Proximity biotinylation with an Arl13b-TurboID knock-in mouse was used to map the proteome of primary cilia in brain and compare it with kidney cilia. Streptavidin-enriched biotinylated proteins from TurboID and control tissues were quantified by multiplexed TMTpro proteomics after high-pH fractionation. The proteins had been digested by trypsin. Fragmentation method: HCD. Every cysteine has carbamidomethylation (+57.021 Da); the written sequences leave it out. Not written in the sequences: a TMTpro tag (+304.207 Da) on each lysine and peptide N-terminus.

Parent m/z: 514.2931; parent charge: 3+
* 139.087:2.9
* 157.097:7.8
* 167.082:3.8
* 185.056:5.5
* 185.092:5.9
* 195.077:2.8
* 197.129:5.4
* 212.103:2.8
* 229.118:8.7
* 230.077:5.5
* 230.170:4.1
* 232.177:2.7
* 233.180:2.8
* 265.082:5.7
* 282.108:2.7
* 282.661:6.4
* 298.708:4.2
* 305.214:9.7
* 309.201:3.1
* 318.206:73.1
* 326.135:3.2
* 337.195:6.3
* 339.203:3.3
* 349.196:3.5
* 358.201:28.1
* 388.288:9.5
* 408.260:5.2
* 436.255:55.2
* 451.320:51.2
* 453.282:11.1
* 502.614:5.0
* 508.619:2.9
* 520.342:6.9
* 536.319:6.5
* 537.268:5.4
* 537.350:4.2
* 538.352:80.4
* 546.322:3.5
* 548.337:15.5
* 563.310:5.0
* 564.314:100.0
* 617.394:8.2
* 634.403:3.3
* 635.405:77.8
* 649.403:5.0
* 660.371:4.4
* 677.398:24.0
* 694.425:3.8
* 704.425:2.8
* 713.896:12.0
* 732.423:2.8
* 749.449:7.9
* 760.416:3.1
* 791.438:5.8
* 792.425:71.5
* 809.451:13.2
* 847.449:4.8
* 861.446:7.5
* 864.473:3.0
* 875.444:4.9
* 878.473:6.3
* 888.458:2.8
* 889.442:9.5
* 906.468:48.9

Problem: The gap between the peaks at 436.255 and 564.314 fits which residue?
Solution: A difference of 128.059 is observed; it matches glutamine (Q), residue mass 128.059.

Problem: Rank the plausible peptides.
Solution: MQLDNPSK
Confidence: near certain
Could also be: nothing close

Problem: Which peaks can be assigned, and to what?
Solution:
  157.097 int. PS-CO
  167.082 int. PS-H2O
  185.092 int. PS
  212.103 int. NP
  229.118 int. LD
  230.077 int. DN
  305.214 whole tag
  309.201 y3-H2O++
  318.206 y3++
  408.260 a1
  436.255 b1
  451.320 y1
  508.619 p-NH3+++
  520.342 y2-H2O
  536.319 a2
  538.352 y2
  564.314 b2
  617.394 y3-H2O
  635.405 y3
  649.403 a3
  660.371 b3-NH3
  677.398 b3
  732.423 y4-NH3
  749.449 y4
  792.425 b4
  847.449 y5-NH3
  864.473 y5
  878.473 a5
  888.458 b5-H2O
  889.442 b5-NH3
  906.468 b5